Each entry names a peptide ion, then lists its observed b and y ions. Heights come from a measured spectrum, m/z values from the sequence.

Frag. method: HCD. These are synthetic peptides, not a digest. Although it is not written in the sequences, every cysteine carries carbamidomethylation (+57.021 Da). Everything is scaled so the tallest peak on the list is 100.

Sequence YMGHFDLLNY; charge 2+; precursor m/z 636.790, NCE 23
182.081 <33> y1;
295.111 <3> b2;
296.124 <71> y2;
409.208 <7> y3;
432.689 <3> b7++;
489.231 <6> b8++;
522.292 <1> y4;
546.253 <40> b9++;
636.260 <3> b5;
751.287 <7> b6;
864.371 <38> b7;
977.455 <100> b8;
978.468 <45> y8;
1091.498 <36> b9;
1109.508 <2> y9

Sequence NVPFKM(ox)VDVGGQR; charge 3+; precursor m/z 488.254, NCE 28
175.119 <3> y1;
258.648 <5> y5++;
303.178 <1> y2;
360.199 <11> y3;
367.189 <8> b6++;
416.723 <2> b7++;
417.220 <100> y4;
474.236 <16> b8++;
516.289 <45> y5;
523.771 <2> b9++;
586.335 <2> b5;
625.322 <6> y11++;
631.316 <30> y6;
674.856 <5> y12++;
730.384 <7> y7;
733.370 <7> b6;
832.439 <4> b7;
877.420 <3> y8;
947.466 <12> b8

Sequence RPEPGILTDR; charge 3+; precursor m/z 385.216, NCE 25
175.119 <19> y1;
240.632 <2> b4++;
252.642 <12> y4++;
254.161 <13> b2;
269.143 <3> b5++;
290.146 <8> y2;
383.204 <19> b3;
386.222 <3> y7++;
391.194 <73> y3;
504.278 <81> y4;
537.278 <100> b5;
617.362 <5> y5;
650.362 <49> b6;
674.383 <9> y6;
763.446 <2> b7

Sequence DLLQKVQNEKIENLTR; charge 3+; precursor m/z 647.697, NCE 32
175.119 <14> y1;
229.118 <92> b2;
276.167 <19> y2;
342.202 <22> b3;
389.251 <13> y3;
413.245 <10> b7++;
503.294 <44> y4;
598.356 <11> b5;
632.336 <100> y5;
697.424 <16> b6;
736.415 <77> y12++;
745.420 <71> y6;
800.444 <56> y13++;
856.986 <95> y14++;
1116.601 <19> y9;
1244.659 <29> y10;
1343.728 <15> y11

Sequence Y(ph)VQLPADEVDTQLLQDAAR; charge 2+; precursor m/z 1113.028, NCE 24
175.119 <5> y1;
246.156 <5> y2;
317.193 <6> y3;
343.105 <18> b2;
432.220 <12> y4;
471.164 <73> b3;
560.279 <17> y5;
584.248 <64> b4;
673.363 <15> y6;
752.338 <2> b6;
786.447 <10> y7;
821.408 <57> y15++;
867.365 <3> b7;
877.950 <41> y16++;
914.505 <8> y8;
941.979 <24> y17++;
996.407 <5> b8;
1015.553 <11> y9;
1095.476 <12> b9;
1130.580 <22> y10;
1210.503 <3> b10;
1229.648 <11> y11;
1311.550 <3> b11;
1358.691 <8> y12;
1439.609 <3> b12;
1473.718 <7> y13;
1544.755 <4> y14;
1552.693 <5> b13;
1641.808 <100> y15;
1665.777 <3> b14;
1754.892 <6> y16;
1793.836 <1> b15

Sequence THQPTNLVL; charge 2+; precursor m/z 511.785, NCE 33
132.102 <20> y1;
231.170 <21> y2;
239.114 <24> b2;
283.140 <2> b5++;
340.162 <8> b6++;
367.172 <51> b3;
396.704 <23> b7++;
565.273 <5> b5;
679.316 <96> b6;
792.400 <100> b7;
891.468 <7> b8

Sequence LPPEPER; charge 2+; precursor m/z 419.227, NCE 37
175.119 <25> y1;
211.144 <6> b2;
314.158 <17> y5++;
362.685 <25> y6++;
401.214 <43> y3;
530.257 <6> y4;
627.310 <100> y5;
724.362 <5> y6

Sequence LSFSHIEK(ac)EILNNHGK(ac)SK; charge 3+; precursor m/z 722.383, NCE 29
147.113 <35> y1;
201.123 <33> b2;
234.145 <12> y2;
356.690 <7> y6++;
413.712 <10> y7++;
435.224 <7> b4;
461.272 <39> y4;
470.254 <34> y8++;
492.761 <20> b8++;
526.796 <23> y9++;
557.282 <60> b9++;
572.283 <26> b5;
598.331 <26> y5;
613.824 <10> b10++;
676.370 <12> y11++;
685.367 <30> b6;
712.374 <37> y6;
740.891 <37> y12++;
784.409 <9> b13++;
797.433 <45> y13++;
814.409 <8> b7;
826.417 <100> y7;
865.963 <41> y14++;
909.479 <55> y15++;
939.501 <66> y8;
966.502 <24> b16++;
983.013 <39> y16++;
984.515 <24> b8;
1010.018 <8> b17++;
1026.529 <51> y17++;
1113.557 <77> b9;
1226.642 <38> b10

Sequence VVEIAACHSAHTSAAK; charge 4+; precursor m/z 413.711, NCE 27
147.113 <12> y1;
199.144 <23> b2;
218.150 <6> y2;
289.187 <4> y3;
307.666 <3> y6++;
328.187 <4> b3;
357.166 <2> y10+++;
376.219 <7> y4;
380.845 <9> y11+++;
386.701 <4> y8++;
404.524 <21> y12+++;
442.219 <7> y13+++;
455.230 <19> y9++;
477.267 <10> y5;
518.256 <2> y15+++;
535.246 <26> y10++;
570.764 <40> y11++;
606.283 <100> y12++;
614.326 <6> y6;
662.825 <32> y13++;
685.363 <5> y7;
727.346 <14> y14++;
772.395 <14> y8;
909.454 <8> y9

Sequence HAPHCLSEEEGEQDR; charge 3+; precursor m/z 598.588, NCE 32
175.119 <27> y1;
209.103 <58> b2;
222.111 <14> b4++;
274.127 <5> y4++;
290.146 <7> y2;
302.126 <100> b5++;
306.156 <2> b3;
358.668 <30> b6++;
402.185 <30> b7++;
418.204 <18> y3;
443.215 <35> b4;
466.706 <25> b8++;
531.227 <23> b9++;
547.247 <10> y4;
595.748 <7> b10++;
596.260 <8> y10++;
603.246 <11> b5;
604.269 <78> y5;
688.780 <3> b12++;
716.330 <15> b6;
733.311 <51> y6;
744.805 <8> y12++;
793.331 <14> y13++;
803.362 <4> b7;
828.850 <3> y14++;
862.354 <48> y7;
932.404 <6> b8;
991.396 <30> y8;
1061.447 <9> b9;
1078.428 <66> y9;
1191.512 <15> y10;
1351.543 <4> y11;
1376.554 <2> b12

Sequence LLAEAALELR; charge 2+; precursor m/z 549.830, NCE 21
175.119 <3> y1;
227.175 <70> b2;
288.203 <7> y2;
298.213 <16> b3;
417.246 <12> y3;
427.255 <13> b4;
436.745 <12> y8++;
493.287 <7> y9++;
498.292 <10> b5;
530.330 <16> y4;
569.329 <9> b6;
601.367 <27> y5;
672.404 <30> y6;
682.413 <5> b7;
801.446 <24> y7;
811.456 <3> b8;
872.484 <100> y8;
924.540 <1> b9;
985.568 <6> y9

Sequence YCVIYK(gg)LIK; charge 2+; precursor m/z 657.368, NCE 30
147.113 <14> y1;
260.197 <7> y2;
324.101 <77> b2;
373.281 <10> y3;
423.170 <30> b3;
536.254 <6> b4;
575.836 <14> y8++;
615.419 <14> y4;
778.482 <50> y5;
891.566 <81> y6;
941.455 <2> b6;
990.635 <100> y7;
1054.539 <4> b7;
1150.665 <14> y8;
1167.623 <3> b8

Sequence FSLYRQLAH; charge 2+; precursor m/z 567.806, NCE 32
156.077 <100> y1;
227.114 <17> y2;
235.108 <7> b2;
450.756 <5> y7++;
494.272 <11> y8++;
624.358 <7> y5;
667.356 <5> b5;
787.421 <16> y6;
795.415 <6> b6;
900.505 <13> y7;
908.499 <16> b7;
979.536 <49> b8;
987.537 <10> y8

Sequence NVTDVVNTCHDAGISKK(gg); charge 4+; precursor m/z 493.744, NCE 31
197.127 <4> y4+++;
214.119 <45> b2;
216.134 <10> y5+++;
261.156 <32> y1;
315.166 <8> b3;
389.251 <15> y2;
430.193 <16> b4;
476.283 <28> y3;
485.259 <18> y8++;
529.262 <11> b5;
565.275 <16> y9++;
589.367 <5> y4;
615.798 <36> y10++;
646.388 <14> y5;
672.820 <100> y11++;
717.425 <11> y6;
722.354 <84> y12++;
742.373 <5> b7;
771.888 <43> y13++;
829.402 <18> y14++;
832.452 <16> y7;
969.511 <13> y8